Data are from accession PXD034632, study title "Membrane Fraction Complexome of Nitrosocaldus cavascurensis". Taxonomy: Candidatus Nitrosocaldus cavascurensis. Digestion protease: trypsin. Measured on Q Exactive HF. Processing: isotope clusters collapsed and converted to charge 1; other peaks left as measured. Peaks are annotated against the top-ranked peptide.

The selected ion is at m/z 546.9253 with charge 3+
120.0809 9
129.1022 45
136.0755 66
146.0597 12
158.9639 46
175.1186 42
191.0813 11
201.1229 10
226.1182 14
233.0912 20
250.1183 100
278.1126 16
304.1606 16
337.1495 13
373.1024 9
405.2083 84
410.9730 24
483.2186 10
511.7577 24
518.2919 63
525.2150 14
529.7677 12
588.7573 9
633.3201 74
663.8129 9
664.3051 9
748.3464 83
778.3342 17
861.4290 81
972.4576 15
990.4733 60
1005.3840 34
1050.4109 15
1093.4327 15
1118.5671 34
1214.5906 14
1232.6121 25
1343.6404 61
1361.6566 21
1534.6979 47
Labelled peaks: 175.1186 (y1 +R), 304.1606 (y2 +E), 405.2083 (y3 +T), 518.2919 (y4 +L), 633.3201 (y5 +D), 748.3464 (y6 +D), 861.4290 (y7 +L), 990.4733 (y8 +E), 1118.5671 (y9 +K), 1232.6121 (y10 +N), 1361.6566 (y11 +E), 278.1126 (b2 +NY), 778.3342 (b6), 972.4576 (y8-18), 1214.5906 (y10-18), 1343.6404 (y11-18), 250.1183 (a2), 136.0755 (immonium Y)
Top hit: NYENKELDDLTER [confident]
Formula: C68H107N19O28
Share of listed intensity explained: 68%
Bonds covered: 11 of 12
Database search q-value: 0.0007
From protein: Peptide/opine/nickel ABC uptake transporter, substrate-binding protein (NCAV_0776, A0A2K5AQR5)
Taxon: Candidatus Nitrosocaldus
Precursor neutral mass: 1637.754 Da
Cleavage: one end was not made by the enzyme